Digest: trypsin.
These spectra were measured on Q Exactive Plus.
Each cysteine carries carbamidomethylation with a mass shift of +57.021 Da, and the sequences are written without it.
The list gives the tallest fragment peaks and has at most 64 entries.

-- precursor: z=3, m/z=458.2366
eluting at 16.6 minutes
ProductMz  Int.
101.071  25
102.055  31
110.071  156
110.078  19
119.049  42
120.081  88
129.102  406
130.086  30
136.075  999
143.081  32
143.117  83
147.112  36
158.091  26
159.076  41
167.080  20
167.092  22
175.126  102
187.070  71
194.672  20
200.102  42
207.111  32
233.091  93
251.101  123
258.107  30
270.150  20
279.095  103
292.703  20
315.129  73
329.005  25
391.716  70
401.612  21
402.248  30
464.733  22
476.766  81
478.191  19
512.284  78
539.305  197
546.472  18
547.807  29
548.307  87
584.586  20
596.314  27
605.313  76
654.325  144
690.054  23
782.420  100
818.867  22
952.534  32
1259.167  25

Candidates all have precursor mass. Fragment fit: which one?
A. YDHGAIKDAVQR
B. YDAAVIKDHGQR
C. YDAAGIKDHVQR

Pick C, YDAAGIKDHVQR. Totals of matched b and y ions: 4 for A, 6 for B and 12 for C.

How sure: 99%
Marked peaks:
- immonium Q, 101.071
- immonium H, 110.071
- immonium Y, 136.075
- internal AA, 143.081
- y1-NH3, 158.091
- internal DA-CO, 159.076
- internal DA, 187.070
- internal AAG, 200.102
- a2, 251.101
- internal DAA, 258.107
- y4++, 270.150
- b2, 279.095
- internal DAAG, 315.129
- y6++, 391.716
- y3, 402.248
- y8++, 476.766
- b5, 478.191
- y9++, 512.284
- y4, 539.305
- y10++, 547.807
- y11-H2O++, 596.314
- y11++, 605.313
- y5, 654.325
- y6, 782.420
- y8, 952.534